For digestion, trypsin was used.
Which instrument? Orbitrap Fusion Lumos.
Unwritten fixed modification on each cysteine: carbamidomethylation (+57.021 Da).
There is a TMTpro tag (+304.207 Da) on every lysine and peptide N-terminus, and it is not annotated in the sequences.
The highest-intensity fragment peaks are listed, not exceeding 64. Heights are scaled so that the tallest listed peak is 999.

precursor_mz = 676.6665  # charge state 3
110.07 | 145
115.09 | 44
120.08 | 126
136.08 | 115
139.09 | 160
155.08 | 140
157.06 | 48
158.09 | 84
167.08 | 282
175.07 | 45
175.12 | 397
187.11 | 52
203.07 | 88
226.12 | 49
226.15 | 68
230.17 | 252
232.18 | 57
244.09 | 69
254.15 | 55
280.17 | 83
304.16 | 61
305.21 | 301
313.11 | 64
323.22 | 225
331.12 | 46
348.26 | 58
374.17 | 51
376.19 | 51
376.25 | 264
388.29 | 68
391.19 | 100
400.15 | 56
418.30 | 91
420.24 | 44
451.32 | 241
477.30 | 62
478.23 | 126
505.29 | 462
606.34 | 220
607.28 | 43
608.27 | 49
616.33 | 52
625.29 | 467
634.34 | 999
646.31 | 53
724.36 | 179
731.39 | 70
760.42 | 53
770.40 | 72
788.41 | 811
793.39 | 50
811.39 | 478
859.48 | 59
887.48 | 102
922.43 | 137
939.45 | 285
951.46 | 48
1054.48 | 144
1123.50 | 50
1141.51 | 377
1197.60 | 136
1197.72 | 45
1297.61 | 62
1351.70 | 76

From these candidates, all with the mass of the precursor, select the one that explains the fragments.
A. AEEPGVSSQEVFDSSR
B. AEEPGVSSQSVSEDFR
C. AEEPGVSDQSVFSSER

Option C, AEEPGVSDQSVFSSER. Per candidate, the matched b and y ions number 10 for A, 10 for B and 17 for C.

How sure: high
Labelled peaks: 120.08: imm. F | 155.08: internal PG | 157.06: internal SS-H2O | 158.09: y1-NH3 | 175.07: internal SS | 175.12: y1 | 187.11: internal VS | 203.07: internal SD | 244.09: internal DQ | 304.16: y2 | 305.21: intact tag | 313.11: internal SDQ-H2O | 331.12: internal SDQ | 348.26: a1 | 374.17: y3-NH3 | 376.25: b1 | 391.19: y3 | 477.30: a2 | 478.23: y4 | 505.29: b2 | 606.34: a3 | 607.28: y5-H2O | 608.27: y5-NH3 | 616.33: b3-H2O | 625.29: y5 | 634.34: b3 | 724.36: y6 | 731.39: b4 | 760.42: a5 | 770.40: b5-H2O | 788.41: b5 | 793.39: y7-H2O | 811.39: y7 | 859.48: a6 | 887.48: b6 | 922.43: y8-NH3 | 939.45: y8 | 1054.48: y9 | 1123.50: y10-H2O | 1141.51: y10 | 1297.61: y12